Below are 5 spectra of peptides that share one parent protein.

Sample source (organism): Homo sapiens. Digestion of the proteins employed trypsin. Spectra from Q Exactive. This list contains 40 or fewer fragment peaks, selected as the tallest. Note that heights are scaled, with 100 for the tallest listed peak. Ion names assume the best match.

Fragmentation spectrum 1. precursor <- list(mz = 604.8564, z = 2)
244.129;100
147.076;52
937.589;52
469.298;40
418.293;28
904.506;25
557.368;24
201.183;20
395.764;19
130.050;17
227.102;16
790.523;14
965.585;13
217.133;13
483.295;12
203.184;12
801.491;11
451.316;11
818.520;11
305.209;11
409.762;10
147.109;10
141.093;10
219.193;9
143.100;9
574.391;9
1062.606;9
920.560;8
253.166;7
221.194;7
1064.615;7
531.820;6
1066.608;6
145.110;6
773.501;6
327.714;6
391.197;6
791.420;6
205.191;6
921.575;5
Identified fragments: 147.08 is y(1)+ +Q | 244.13 is y(2)+ +P | 391.20 is y(3)+ +F | 791.42 is y(6)+ +RPF | 418.29 is b(1)+ +[+304.2054]-I | 574.39 is b(2)+ +R | 818.52 is b(4)+ +PF | 409.76 is b(4)++ | 965.59 is b(5)+ +F | 483.30 is b(5)++ | 531.82 is b(6)++ +P | 130.05 is y(1)-NH3+ | 227.10 is y(2)-NH3+ | 557.37 is b(2)-NH3+ | 801.49 is b(4)-NH3+ | 790.52 is a(4)+ | 937.59 is a(5)+
Suggested sequence: [+304.2054]-IRPFFPQ (fairly confident)

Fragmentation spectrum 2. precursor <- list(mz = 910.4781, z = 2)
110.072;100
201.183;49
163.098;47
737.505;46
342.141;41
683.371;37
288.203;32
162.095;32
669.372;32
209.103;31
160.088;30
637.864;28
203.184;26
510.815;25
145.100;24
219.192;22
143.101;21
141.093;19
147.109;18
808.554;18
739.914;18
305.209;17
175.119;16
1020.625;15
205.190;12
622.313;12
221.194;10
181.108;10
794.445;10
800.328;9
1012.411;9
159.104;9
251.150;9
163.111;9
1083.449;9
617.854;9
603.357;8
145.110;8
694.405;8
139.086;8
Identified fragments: 342.14 is y(3)+ +HAD | 800.33 is y(8)+ | 1012.41 is y(10)+ +PD | 1083.45 is y(11)+ +A | 737.51 is b(1)+ +[+304.2054]-K[+304.2054] | 808.55 is b(2)+ +A | 1020.63 is b(4)+ +PD | 603.36 is b(7)++ +AGG | 683.37 is b(8)++ +C[+57.0215] | 739.91 is b(9)++ +L | 110.07 is immonium H | 305.21 is intact tag
Suggested sequence: [+304.2054]-K[+304.2054]APDAGGC[+57.0215]LHAD (confident)

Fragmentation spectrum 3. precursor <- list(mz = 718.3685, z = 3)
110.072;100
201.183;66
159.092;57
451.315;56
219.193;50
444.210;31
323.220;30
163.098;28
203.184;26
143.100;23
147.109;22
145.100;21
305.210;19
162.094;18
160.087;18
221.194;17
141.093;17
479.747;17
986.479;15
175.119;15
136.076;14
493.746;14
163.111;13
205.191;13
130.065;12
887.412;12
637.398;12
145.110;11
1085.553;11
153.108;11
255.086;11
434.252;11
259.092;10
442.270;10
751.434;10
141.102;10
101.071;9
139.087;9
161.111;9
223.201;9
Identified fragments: 451.32 is y(1)+ +K[+304.2054] | 637.40 is y(2)+ +W | 751.43 is y(3)+ +N | 442.27 is b(1)+ +[+304.2054]-H | 887.41 is b(6)+ | 444.21 is b(6)++ | 986.48 is b(7)+ +V | 493.75 is b(7)++ | 1085.55 is b(8)+ +V | 110.07 is immonium H | 159.09 is immonium W | 305.21 is intact tag
Suggested sequence: [+304.2054]-HGTDDGVVWMNWK[+304.2054] (confident)

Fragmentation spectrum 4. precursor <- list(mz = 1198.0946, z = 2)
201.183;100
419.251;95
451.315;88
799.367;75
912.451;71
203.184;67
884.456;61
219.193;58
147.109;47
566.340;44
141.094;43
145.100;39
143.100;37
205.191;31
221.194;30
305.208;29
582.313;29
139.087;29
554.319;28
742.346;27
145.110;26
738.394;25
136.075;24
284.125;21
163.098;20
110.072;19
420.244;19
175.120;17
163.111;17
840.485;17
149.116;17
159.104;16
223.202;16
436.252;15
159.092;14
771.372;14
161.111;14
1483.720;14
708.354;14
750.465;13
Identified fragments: 451.32 is y(1)+ +K[+304.2054] | 566.34 is y(2)+ +D | 738.39 is y(4)+ +GN[+0.9840] | 1483.72 is y(10)+ | 419.25 is b(1)+ +[+304.2054]-N | 582.31 is b(2)+ +Y | 742.35 is b(3)+ +C[+57.0215] | 799.37 is b(4)+ +G | 912.45 is b(5)+ +L | 554.32 is a(2)+ | 771.37 is a(4)+ | 884.46 is a(5)+ | 136.08 is immonium Y | 159.09 is immonium W
Suggested sequence: [+304.2054]-NYC[+57.0215]GLPGEYWLGN[+0.9840]DK[+304.2054] (confident)

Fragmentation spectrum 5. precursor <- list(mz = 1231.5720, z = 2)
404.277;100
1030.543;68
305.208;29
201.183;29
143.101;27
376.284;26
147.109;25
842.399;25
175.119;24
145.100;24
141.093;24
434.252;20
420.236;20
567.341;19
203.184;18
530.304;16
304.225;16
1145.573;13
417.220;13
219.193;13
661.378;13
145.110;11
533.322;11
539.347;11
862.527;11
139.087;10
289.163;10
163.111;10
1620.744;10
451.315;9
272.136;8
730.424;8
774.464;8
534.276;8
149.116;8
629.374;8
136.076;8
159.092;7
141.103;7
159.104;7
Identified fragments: 175.12 is y(1)+ +R | 289.16 is y(2)+ +N | 417.22 is y(3)+ +Q | 530.30 is y(4)+ +I | 629.37 is y(5)+ +V | 730.42 is y(6)+ +T | 1030.54 is y(9)+ +GGW | 1145.57 is y(10)+ +N[+0.9840] | 1620.74 is y(14)+ | 404.28 is b(1)+ +[+304.2054]-V | 567.34 is b(2)+ +Y | 842.40 is b(4)+ +C[+57.0215]D | 272.14 is y(2)-NH3+ | 376.28 is a(1)+ | 539.35 is a(2)+ | 136.08 is immonium Y | 159.09 is immonium W
Suggested sequence: [+304.2054]-VYC[+57.0215]DMNTEN[+0.9840]GGWTVIQNR (confident)

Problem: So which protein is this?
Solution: Fibrinogen beta chain (FGB, P02675).

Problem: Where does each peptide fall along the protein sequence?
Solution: KAPDAGGCLHAD (88-99), VYCDMNTENGGWTVIQNR (268-285), NYCGLPGEYWLGNDK (314-328), HGTDDGVVWMNWK (459-471), IRPFFPQ (484-490).

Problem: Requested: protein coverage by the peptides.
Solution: The covered part amounts to 65 of 491 residues (13%).